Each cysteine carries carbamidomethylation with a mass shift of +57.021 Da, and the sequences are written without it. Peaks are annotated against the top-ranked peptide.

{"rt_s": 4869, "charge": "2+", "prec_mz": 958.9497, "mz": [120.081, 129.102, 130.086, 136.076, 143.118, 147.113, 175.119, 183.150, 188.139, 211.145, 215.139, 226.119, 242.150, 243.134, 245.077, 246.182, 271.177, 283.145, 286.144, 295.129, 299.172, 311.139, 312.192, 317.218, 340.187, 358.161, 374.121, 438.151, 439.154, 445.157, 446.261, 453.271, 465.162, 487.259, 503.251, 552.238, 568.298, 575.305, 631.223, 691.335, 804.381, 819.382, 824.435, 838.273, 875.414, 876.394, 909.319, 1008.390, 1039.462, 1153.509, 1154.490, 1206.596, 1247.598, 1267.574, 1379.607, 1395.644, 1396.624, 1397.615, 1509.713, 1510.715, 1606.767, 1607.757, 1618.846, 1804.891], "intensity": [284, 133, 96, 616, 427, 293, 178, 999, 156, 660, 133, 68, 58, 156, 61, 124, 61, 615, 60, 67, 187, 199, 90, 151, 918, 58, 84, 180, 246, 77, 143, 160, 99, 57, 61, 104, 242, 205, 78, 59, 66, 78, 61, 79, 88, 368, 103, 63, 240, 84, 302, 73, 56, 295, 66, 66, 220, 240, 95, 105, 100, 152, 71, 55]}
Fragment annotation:
340.187 → internal PLE
136.076 → immonium Y
283.145 → a2
876.394 → y8
1154.490 → y10
1267.574 → y11
147.113 → y1
120.081 → immonium F
568.298 → internal PLEID
1039.462 → y9
1396.624 → y12
575.305 → y5
311.139 → b2
453.271 → internal PLEI
1607.757 → y14 isotope
317.218 → y3
446.261 → y4
129.102 → y1-H2O
246.182 → y2
1510.715 → y13 isotope
1606.767 → y14
465.162 → internal DYGQ(+0.98)
130.086 → y1-NH3
1509.713 → y13
374.121 → internal Q(+0.98)DE
819.382 → y7
445.157 → internal DEEA
1379.607 → y12-NH3
503.251 → internal YPLE
358.161 → internal EID
Likeliest peptide: FYPLEIDYGQ(+0.98)DEEAVK
Match confidence: 90%
Mods: deamidation on Q10 | Calculated mass: 1915.8727 Da | Mass error: +6.3 ppm | Backbone bonds with an ion: 13 of 15 | Protein's organism: Homo sapiens | Precursor neutral mass: 1915.885 Da | Residues whose order the peaks leave open: F1-Y2, Q10-D11

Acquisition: The sample is from Homo sapiens. Experimental condition: clinical group: histologically normal; time: fetal; material: brain; extract: basic reversed-phase peptide fractionation; method: basic reversed-phase fractionation, LTQ Orbitrap Elite; fraction: 08. The protease used was trypsin. Peptides were fragmented with HCD.